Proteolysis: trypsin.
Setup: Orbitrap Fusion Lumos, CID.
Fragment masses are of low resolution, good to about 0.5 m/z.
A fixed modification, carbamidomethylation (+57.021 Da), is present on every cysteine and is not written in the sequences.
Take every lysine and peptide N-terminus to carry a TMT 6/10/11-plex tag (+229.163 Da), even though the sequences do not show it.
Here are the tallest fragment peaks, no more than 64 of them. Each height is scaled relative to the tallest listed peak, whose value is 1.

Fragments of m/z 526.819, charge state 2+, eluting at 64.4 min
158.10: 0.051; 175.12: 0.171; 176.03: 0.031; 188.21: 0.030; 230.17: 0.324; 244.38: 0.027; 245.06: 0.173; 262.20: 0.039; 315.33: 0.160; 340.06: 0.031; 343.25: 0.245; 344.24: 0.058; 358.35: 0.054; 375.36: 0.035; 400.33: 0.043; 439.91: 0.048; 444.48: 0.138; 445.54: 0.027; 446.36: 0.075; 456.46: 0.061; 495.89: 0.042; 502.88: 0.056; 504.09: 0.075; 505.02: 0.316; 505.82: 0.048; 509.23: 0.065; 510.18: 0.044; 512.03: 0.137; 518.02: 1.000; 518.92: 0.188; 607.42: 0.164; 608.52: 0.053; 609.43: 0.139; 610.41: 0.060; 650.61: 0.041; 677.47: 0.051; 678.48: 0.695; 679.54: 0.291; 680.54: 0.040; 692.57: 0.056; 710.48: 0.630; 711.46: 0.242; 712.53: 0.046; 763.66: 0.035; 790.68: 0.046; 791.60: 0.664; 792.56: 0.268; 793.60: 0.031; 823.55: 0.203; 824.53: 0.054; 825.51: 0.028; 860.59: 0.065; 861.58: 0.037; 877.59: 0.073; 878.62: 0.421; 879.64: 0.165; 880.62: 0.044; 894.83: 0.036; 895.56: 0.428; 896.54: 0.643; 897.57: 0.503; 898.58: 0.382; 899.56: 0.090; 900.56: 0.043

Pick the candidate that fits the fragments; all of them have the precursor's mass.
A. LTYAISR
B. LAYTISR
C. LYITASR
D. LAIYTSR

The peptide is LTYAISR (A). Totals of matched b and y ions: 12 for A, 8 for B, 7 for C and 6 for D.

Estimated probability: 0.99
Ion assignments: 158.10 y1-NH3; 175.12 y1; 262.20 y2; 315.33 a1; 343.25 b1; 358.35 y3-NH3; 375.36 y3; 444.48 b2; 445.54 b2 isotope; 446.36 y4; 518.02 prec-H2O++; 607.42 b3; 608.52 b3 isotope; 609.43 y5; 610.41 y5 isotope; 678.48 b4; 679.54 b4 isotope; 710.48 y6; 711.46 y6 isotope; 791.60 b5; 792.56 b5 isotope; 860.59 b6-H2O; 861.58 b6-H2O isotope; 878.62 b6; 879.64 b6 isotope